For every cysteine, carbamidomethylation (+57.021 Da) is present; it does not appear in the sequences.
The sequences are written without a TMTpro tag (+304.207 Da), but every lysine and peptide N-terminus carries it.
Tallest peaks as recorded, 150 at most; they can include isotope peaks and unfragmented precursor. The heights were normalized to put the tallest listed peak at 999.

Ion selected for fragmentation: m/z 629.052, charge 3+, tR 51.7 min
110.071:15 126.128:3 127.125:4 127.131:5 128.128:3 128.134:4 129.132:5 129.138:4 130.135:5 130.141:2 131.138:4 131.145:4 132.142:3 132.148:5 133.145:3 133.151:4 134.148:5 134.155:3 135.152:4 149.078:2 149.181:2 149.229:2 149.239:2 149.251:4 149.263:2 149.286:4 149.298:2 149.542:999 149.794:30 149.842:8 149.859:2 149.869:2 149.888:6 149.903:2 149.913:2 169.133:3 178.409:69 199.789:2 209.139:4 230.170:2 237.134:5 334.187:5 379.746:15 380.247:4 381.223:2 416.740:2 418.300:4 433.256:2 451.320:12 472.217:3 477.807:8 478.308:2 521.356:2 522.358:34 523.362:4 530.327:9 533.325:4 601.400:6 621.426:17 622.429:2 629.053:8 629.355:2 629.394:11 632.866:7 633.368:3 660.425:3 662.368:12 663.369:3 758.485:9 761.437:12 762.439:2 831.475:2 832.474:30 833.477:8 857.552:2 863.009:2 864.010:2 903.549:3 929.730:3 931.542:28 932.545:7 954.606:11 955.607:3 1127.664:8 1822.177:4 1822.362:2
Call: IDEVAVPVHVAK
Probability: 90%
Mods: only the fixed ones
Monoisotopic mass: 1884.1330 Da
Explained intensity: 22%
Protein: DNA-directed RNA polymerase III subunit RPC1 (POLR3A, O14802)
Species: Homo sapiens
Residues whose order the peaks leave open: none
Peak assignments: 451.320 (y1 +K); 522.358 (y2 +A); 621.426 (y3 +V); 758.485 (y4 +H); 379.746 (y4++); 857.552 (y5 +V); 954.606 (y6 +P); 477.807 (y6++); 418.300 (b1 +I); 533.325 (b2 +D); 662.368 (b3 +E); 761.437 (b4 +V); 832.474 (b5 +A); 931.542 (b6 +V); 1127.664 (b8 +PV); 632.866 (b9++ +H); 903.549 (a6); 629.053 (parent+++); 110.071 (imm. H); 126.128 (reporter); 127.125 (reporter); 127.131 (reporter); 128.128 (reporter); 128.134 (reporter); 129.132 (reporter); 129.138 (reporter); 130.135 (reporter); 130.141 (reporter); 131.138 (reporter); 131.145 (reporter); 132.142 (reporter); 132.148 (reporter); 133.145 (reporter); 133.151 (reporter); 134.148 (reporter); 134.155 (reporter); 135.152 (reporter); 380.247 (y4++ iso1); 478.308 (y6++ iso1); 523.362 (y2 iso1); 622.429 (y3 iso1); 633.368 (b9++ iso1); 663.369 (b3 iso1); 762.439 (b4 iso1); 833.477 (b5 iso1); 932.545 (b6 iso1); 955.607 (y6 iso1)

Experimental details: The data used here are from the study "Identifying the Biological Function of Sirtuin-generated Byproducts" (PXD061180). The specimen is from Homo sapiens. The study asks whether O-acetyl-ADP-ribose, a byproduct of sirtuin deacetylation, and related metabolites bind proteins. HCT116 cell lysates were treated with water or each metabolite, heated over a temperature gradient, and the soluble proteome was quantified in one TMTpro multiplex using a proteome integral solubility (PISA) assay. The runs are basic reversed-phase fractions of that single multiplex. Sample conditions: strain: HCT116; material: cell lysate; extract: soluble fraction after 48-58 °C heat gradient; multiplexed treatments: water control, O-acetyl-ADP-ribose, ADP-ribose, nicotinamide, NAD, AMP (1 mM each). The proteins underwent trypsin digestion. Instrument = Orbitrap Fusion Lumos; fragmentation = HCD.